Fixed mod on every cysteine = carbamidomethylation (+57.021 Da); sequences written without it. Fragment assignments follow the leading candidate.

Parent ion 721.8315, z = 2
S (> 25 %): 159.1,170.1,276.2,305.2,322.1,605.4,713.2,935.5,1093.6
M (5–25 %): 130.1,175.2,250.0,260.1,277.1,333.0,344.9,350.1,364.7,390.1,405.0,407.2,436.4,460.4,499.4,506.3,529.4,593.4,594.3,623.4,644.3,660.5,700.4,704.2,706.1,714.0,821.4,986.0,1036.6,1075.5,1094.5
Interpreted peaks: y1 at 175.2 | y2 at 276.2 | y4 at 506.3 | y5 at 605.4 | y8 at 935.5 | y9 at 1036.6 | y10 at 1093.6 | b2 at 350.1 | b3 at 407.2 | y10-H2O at 1075.5 | a2 at 322.1 | y7 or b7-NH3 at 821.4 | y10 13C at 1094.5
Peptide: WYGTNTDVTETR
Certainty: 99%
Competing matches: none
Modifications: none; Elemental formula: C62H91N17O23; Calculated monoisotopic mass: 1441.6474 Da; Mass error: +0.7 ppm; Matched intensity: 50%; Backbone bonds with an ion: 7 of 11; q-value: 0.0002

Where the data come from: The sample was taken from Methylorubrum extorquens PA1. Recorded for this sample: strain: PA1; material: bacterial cells. The digestion used trypsin. Fragmentation by HCD; spectra measured on Orbitrap Fusion. Low-resolution MS/MS; allow 0.5 m/z on fragment masses.